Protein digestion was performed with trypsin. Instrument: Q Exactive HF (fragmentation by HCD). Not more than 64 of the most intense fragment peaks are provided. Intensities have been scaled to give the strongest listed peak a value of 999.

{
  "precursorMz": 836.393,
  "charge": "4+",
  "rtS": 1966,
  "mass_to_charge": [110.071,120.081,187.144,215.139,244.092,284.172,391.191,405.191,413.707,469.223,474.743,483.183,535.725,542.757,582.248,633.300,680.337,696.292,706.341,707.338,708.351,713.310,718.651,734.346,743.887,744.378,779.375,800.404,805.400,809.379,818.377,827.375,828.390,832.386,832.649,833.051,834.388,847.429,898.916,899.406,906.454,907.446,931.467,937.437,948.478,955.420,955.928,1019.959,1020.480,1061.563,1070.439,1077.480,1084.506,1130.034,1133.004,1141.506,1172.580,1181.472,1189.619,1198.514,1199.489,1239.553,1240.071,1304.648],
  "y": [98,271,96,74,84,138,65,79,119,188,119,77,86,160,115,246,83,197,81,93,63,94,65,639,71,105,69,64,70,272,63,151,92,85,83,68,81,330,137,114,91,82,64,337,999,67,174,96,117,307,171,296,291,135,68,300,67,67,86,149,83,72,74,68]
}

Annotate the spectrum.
{"y2 +HK": 284.172, "y5 +GYE": 633.300, "y6 +T": 734.346, "y7 +I": 847.429, "y8 +T": 948.478, "y8(2+)": 474.743, "y9 +I": 1061.563, "y10 +Q": 1189.619, "y11 +D": 1304.648, "y19(2+)": 1130.034, "b4": 483.183, "b5 +V": 582.248, "b6 +N": 696.292, "b7 +I": 809.379, "b7(2+)": 405.191, "b8 +Q": 937.437, "b8(2+)": 469.223, "b9 +F": 1084.506, "b9(2+)": 542.757, "b14(2+)": 834.388, "b15(2+) +E": 898.916, "b16(2+) +N": 955.928, "b17(2+) +Q": 1019.959, "b18(2+) +D": 1077.480, "b18(3+)": 718.651, "b19(2+) +Q": 1141.506, "y12-17(2+)": 708.351, "b21-18(2+)": 1239.553, "internal-IT-28": 187.144, "internal-IT": 215.139, "internal-EN": 244.092, "internal-PEKNDE": 713.310, "Imm-H": 110.071, "Imm-F": 120.081}

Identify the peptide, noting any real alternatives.
TEHDVNIQFPEKNDENQDQITITGYEHK
Estimated probability: 99%
Also possible: -

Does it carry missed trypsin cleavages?
Yes, 1; the enzyme did not cut after K12.

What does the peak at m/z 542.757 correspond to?
m/z 542.757 = b9(2+); the first 9 residues (TEHDVNIQF), charge 2+.